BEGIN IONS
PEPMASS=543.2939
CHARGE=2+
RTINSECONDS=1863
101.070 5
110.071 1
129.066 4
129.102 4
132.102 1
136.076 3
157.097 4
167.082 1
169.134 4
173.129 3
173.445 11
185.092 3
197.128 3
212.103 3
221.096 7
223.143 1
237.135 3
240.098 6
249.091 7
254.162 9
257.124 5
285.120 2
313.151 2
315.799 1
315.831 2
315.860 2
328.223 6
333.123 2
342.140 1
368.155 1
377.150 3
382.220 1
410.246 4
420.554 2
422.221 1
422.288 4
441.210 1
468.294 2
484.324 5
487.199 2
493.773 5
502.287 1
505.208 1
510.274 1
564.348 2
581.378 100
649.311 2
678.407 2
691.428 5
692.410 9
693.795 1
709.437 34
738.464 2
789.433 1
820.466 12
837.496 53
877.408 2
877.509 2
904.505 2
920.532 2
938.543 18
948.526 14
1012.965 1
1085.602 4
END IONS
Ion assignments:
| m/z | ion |
|---|---|
| 132.102 | y1 |
| 328.223 | y3 |
| 484.324 | y4 |
| 581.378 | y5 |
| 709.437 | y6 |
| 837.496 | y7 |
| 938.543 | y8 |
| 249.091 | b2 |
| 377.150 | b3 |
| 505.208 | b4 |
| 564.348 | y5-NH3 |
| 692.410 | y6-NH3 |
| 820.466 | y7-NH3 |
| 920.532 | y8-H2O |
| 185.092 | b2-CH4SO |
| 313.151 | b3-CH4SO |
| 441.210 | b4-CH4SO |
| 487.199 | b4-H2O |
| 221.096 | a2 |
| 169.134 | internal-PV-CO |
| 197.128 | internal-PV |
| 254.162 | internal-PR |
| 257.124 | internal-QQ |
| 382.220 | internal-QPR |
| 101.070 | immonium Q |
Best candidate: M[+15.9949]TQQPRPVL
Confidence in the match: firm
Not ruled out: none in contention
Chemical formula: C46H80N14O14S | Theoretical neutral mass: 1084.5699 Da | Share of listed intensity explained: 72% | From protein: H/ACA ribonucleoprotein complex subunit 3 (NOP10, Q9NPE3) | Protein's organism: Homo sapiens | Precursor neutral mass: 1084.573 Da | Stretches of unproven order: P7-V8

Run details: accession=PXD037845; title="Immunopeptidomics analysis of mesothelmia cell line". Sample from Homo sapiens. Protease: none. MS used: Orbitrap Fusion.